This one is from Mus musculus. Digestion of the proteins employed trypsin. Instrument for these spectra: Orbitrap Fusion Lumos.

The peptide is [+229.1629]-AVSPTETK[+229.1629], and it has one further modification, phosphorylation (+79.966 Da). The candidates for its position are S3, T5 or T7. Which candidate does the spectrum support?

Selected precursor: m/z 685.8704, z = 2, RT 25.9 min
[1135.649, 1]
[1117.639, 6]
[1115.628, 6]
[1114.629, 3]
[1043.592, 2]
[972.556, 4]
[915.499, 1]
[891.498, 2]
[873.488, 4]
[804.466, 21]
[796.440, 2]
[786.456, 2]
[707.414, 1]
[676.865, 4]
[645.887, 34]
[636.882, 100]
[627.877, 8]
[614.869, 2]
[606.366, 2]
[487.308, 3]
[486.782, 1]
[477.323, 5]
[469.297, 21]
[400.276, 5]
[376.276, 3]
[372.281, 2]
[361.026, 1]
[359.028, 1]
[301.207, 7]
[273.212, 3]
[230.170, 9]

Placement on S3 fits y4 at 707.414 and y5 at 804.466; placement on T5 does not. S3 accounts for y2 at 477.323, y3 at 606.366 and y5 at 804.466, which T7 cannot do. [+229.1629]-AVS[+79.9663]PTETK[+229.1629], with S3 as the site.

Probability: 0.99
Labelled peaks: 636.882 -> prec-H3PO4^2+, 469.297 -> b3-H3PO4, 804.466 -> y5, 230.170 -> tag ion, 301.207 -> b1, 400.276 -> b2, 477.323 -> y2, 873.488 -> y6-H3PO4, 972.556 -> y7-H3PO4, 676.865 -> prec-H2O^2+, 376.276 -> y1, 273.212 -> a1, 606.366 -> y3, 786.456 -> y5-H2O, 372.281 -> a2, 796.440 -> b6-H3PO4, 707.414 -> y4, 486.782 -> y7-H3PO4^2+